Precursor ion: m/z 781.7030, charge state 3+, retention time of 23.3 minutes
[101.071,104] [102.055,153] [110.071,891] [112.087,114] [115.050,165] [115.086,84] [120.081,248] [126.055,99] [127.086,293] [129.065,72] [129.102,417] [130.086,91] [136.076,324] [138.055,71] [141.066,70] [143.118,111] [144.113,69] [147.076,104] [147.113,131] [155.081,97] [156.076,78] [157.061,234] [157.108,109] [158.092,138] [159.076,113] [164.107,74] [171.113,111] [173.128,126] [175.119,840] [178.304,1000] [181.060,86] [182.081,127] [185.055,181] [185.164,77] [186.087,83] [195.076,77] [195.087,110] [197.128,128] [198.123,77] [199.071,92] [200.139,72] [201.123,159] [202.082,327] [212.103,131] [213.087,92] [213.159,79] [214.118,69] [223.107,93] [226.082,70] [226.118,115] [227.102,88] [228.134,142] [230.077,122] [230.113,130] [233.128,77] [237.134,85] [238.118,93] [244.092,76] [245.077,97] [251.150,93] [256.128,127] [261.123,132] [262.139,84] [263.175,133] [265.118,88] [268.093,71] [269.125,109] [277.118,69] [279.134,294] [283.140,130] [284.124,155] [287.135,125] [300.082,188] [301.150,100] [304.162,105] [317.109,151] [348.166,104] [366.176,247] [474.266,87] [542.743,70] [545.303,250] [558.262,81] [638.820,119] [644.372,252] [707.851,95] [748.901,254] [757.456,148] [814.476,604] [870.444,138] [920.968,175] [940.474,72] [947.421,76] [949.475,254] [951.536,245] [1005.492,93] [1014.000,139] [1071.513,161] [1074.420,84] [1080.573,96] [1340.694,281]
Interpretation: SNDEGTQDRPYEHGLVAGIER
P(correct): 99%
Runners-up: none found
Modifications: none | Formula: C97H151N31O37 | Cleavages seen: 16 of 20 | Residues whose order the peaks leave open: S1-N2, Q7-D8, P10-Y11, G18-I19
Identified fragments: 101.071 is immonium Q | 102.055 is immonium E | 110.071 is immonium H | 112.087 is immonium R-17 | 129.065 is AG internal | 136.076 is immonium Y | 141.066 is GT-18 internal | 143.118 is GL-28 internal | 157.108 is y1-18 | 158.092 is y1-17 | 159.076 is GT internal | 171.113 is GL internal | 175.119 is y1 | 185.055 is b2-17 | 185.164 is LV-28 internal | 195.087 is HG internal | 202.082 is b2 | 212.103 is TQ-18 internal | 213.159 is LV internal | 228.134 is VAG internal | 230.077 is ND internal | 230.113 is TQ internal | 233.128 is PY-28 internal | 244.092 is QD internal | 245.077 is DE internal | 261.123 is PY internal | 287.135 is y2-17 | 300.082 is b3-17 | 304.162 is y2 | 317.109 is b3 | 474.266 is y4 | 545.303 is y5 | 644.372 is y6 | 748.901 is y13^2+ | 757.456 is y7 | 814.476 is y8 | 870.444 is y15^2+ | 920.968 is y16^2+ | 940.474 is y17-18^2+ | 949.475 is y17^2+ | 951.536 is y9 | 1005.492 is y18-17^2+ | 1014.000 is y18^2+ | 1071.513 is y19^2+ | 1080.573 is y10 | 1340.694 is y12

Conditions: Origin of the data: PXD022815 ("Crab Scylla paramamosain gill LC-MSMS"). The material is from Scylla paramamosain. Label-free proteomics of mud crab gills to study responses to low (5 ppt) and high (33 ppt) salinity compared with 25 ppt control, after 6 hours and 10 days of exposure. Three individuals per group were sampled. Protein cleavage by trypsin. The mass spectrometer used was Orbitrap Fusion Lumos, with HCD as the fragmentation method.